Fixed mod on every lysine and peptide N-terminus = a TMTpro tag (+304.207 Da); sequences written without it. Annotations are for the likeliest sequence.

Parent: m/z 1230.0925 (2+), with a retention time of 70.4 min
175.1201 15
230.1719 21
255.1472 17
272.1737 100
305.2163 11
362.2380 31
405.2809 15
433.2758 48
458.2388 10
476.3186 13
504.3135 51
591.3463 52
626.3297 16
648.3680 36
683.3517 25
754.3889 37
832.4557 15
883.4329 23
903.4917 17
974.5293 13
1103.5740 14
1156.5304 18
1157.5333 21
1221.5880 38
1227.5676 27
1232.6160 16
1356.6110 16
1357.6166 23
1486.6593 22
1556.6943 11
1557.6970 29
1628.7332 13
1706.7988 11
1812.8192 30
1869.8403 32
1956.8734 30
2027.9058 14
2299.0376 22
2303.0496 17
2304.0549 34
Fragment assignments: 175.12 is y1 | 255.15 is y2-17 | 272.17 is y2 | 305.22 is cleaved tag | 362.24 is b1 | 405.28 is a2 | 433.28 is b2 | 458.24 is y4 | 476.32 is a3 | 504.31 is b3 | 591.35 is b4 | 626.33 is y6 | 648.37 is b5 | 683.35 is y7 | 754.39 is y8 | 832.46 is b7 | 883.43 is y9 | 903.49 is b8 | 974.53 is b9 | 1103.57 is b10 | 1156.53 is y12 | 1157.53 is y12+i | 1221.59 is prec-17^2 | 1227.57 is y13 | 1232.62 is b11 | 1356.61 is y14 | 1357.62 is y14+i | 1556.69 is y16
First choice: GAASGPSAAEEAGSEEAGPAGEPR (high)
Mods: only the fixed ones | Molecular formula: C94[13C]7H160N28[15N]2O41 | Theoretical neutral mass: 2458.1533 Da | Precursor mass error: +7.0 ppm | Intensity explained: 73% | Bonds covered: 18 of 23 | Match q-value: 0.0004 | Precursor neutral mass: 2458.170 Da | Order not shown by the fragments: P6-S7, G13-E15, P19-A20, G21-E22

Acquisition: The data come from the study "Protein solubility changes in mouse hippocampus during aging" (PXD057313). Organism(s): Mus musculus. Recorded for this sample: run type: fraction series; material: hippocampus; fraction: 7. Cleaved with trypsin. Acquisition: HCD on Orbitrap Exploris 480.